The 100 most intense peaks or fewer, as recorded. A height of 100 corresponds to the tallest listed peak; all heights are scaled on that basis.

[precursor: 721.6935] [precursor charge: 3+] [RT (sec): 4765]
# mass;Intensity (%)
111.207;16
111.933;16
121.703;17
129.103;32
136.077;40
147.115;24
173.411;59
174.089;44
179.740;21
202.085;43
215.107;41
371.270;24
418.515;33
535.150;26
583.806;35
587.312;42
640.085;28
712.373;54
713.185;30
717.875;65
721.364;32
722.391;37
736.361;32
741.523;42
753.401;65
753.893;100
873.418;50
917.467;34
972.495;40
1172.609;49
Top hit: NSQDNVAYVSLVHEIDMTK
Conf.: confident
Modifications: none
Chemical formula: C92H147N25O33S
Calculated monoisotopic mass: 2162.0314 Da
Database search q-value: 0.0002
Fragment matches: 147.115 (y(1)) | 736.361 (y(6)) | 873.418 (y(7)) | 972.495 (y(8)) | 1172.609 (y(10)) | 717.875 (y(12)(2+)) | 753.401 (y(13)(2+)) | 917.467 (y(16)(2+)) | 202.085 (b(2)) | 129.103 (y(1)-18) | 174.089 (a(2)) | 136.077 (imm Y)

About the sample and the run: The protease here was trypsin. Spectra from Orbitrap Fusion, fragmentation method HCD.